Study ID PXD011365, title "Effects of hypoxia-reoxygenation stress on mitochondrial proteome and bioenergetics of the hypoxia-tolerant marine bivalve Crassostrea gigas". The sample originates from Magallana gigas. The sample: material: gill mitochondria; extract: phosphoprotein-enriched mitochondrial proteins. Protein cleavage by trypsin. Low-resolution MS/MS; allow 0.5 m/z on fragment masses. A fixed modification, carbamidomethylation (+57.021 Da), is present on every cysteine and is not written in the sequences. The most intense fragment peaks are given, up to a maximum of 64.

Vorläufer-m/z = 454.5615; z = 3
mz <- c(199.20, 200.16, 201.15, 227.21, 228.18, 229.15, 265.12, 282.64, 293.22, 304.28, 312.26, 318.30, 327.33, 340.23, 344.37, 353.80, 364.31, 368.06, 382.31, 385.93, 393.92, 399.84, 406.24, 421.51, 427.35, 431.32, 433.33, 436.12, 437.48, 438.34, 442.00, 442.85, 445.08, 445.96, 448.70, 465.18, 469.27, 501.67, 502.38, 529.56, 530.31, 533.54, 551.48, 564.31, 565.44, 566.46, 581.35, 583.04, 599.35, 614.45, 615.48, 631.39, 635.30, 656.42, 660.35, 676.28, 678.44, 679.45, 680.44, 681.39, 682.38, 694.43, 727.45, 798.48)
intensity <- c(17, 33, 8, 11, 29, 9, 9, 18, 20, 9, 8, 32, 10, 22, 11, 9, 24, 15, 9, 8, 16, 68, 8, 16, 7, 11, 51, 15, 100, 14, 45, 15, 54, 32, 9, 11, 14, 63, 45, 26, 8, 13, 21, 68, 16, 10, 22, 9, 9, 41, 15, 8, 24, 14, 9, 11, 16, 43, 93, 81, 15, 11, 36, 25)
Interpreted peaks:
mz,ion
304.28,y2
433.33,y3
564.31,y4
635.30,y5
318.30,y5²⁺
353.80,y6²⁺
382.31,y7²⁺
599.35,b5
656.42,b6
727.45,b7
364.31,b7²⁺
798.48,b8
399.84,b8²⁺
469.27,b4-NH3
581.35,b5-H2O
565.44,y4+i
Call: KIEDLGAAMEER, probability 99%
Mods: none | Error: -2.2 ppm | Explained intensity: 28% | Cleavages seen: 6 of 11 | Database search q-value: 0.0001